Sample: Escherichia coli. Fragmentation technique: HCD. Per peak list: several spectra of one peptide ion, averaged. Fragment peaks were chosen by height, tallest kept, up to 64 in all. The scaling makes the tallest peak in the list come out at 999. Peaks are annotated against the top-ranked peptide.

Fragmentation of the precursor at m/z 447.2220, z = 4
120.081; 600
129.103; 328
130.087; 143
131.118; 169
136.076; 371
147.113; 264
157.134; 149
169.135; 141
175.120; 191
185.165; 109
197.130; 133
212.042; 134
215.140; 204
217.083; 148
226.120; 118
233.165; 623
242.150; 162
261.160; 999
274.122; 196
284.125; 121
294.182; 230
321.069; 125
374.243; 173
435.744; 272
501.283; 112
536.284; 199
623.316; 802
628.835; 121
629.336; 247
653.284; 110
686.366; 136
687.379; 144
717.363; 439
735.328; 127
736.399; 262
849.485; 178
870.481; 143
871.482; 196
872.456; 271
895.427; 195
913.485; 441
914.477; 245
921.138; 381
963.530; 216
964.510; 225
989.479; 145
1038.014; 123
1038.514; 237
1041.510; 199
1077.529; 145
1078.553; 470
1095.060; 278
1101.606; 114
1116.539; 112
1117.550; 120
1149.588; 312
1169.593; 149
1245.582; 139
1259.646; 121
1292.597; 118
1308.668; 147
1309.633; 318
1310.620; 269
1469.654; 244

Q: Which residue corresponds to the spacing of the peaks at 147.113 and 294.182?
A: That is a gap of 147.069, so it matches phenylalanine (F) (residue mass 147.068).

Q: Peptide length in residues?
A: It contains 16 residues.

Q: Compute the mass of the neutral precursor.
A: 1784.859 Da. Working: subtract the proton mass 1.00728 from the m/z, then multiply by 4.

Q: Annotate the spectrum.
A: 120.08 immonium F | 129.10 y1-H2O | 130.09 y1-NH3 | 147.11 y1 | 233.17 a2 | 261.16 b2 | 294.18 y2 | 374.24 b3 | 536.28 y5 | 623.32 y6 | 736.40 y7 | 849.49 y8 | 963.53 y9 | 1078.55 y10 | 1149.59 y11

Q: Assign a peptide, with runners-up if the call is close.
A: LFLC[Carbamidomethyl]CADNLISGNAFK (0.99)

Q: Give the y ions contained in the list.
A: y1, y2, y5, y6, y7, y8, y9, y10 and y11.

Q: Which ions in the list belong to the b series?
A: b2 and b3.

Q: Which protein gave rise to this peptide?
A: Peptidase B (pepB, P37095), residues 243 to 258.

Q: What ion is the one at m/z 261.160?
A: m/z 261.160 is identified as b2, representing the first 2 residues (LF), charge 1+.